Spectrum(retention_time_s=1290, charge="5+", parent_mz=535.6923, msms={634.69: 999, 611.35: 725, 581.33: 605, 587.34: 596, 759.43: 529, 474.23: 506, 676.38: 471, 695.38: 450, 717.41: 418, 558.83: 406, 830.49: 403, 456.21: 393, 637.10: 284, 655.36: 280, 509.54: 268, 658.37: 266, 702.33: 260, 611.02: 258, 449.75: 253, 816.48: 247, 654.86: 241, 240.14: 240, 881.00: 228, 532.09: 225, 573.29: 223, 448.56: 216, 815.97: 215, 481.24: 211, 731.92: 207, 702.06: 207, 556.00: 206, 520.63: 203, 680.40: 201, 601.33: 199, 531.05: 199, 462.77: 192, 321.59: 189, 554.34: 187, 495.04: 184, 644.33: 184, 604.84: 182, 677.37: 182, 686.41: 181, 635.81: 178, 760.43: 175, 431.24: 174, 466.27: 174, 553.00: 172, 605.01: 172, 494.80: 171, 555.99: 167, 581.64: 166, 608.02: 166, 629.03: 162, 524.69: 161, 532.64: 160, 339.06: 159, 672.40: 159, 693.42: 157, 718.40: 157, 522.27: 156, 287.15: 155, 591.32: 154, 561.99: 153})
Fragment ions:
  287.15 b5²⁺
  456.21 b4-H2O
  474.23 b4
  532.09 precursor-H2O⁵⁺
  558.83 y9²⁺
  573.29 b5
  587.34 y15³⁺
  601.33 y5-NH3
  611.02 y16³⁺
  634.69 y17³⁺
  658.37 y18³⁺
  680.40 y11²⁺
  702.33 b6
  759.43 y13²⁺
  815.97 y14²⁺
Proposed peptides: {"[Acetyl]-SEKSVEAAAELSAKDLKEKKDKVE": "high"}
Mods: acetylation on the N-terminus | Formula: C114H196N30O43 | Precursor mass error: +6.7 ppm | Intensity explained: 32% | Measured neutral mass: 2673.425 Da | Order not fixed by the main ion series: S1-S4, S12-A13, K14-D15, L16-E24
Probable co-eluting peptide: NVRALYIKSTMGKPQRLY (4+), giving b5 554.34, y5 676.38, b6 717.41, b7 830.49

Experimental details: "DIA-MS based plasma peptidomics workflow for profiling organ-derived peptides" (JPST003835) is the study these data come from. Species sampled: Mus musculus. Sample conditions: material: liver; extract: endogenous peptide extract. Protease digestion: not performed. Instrument for these spectra: timsTOF HT.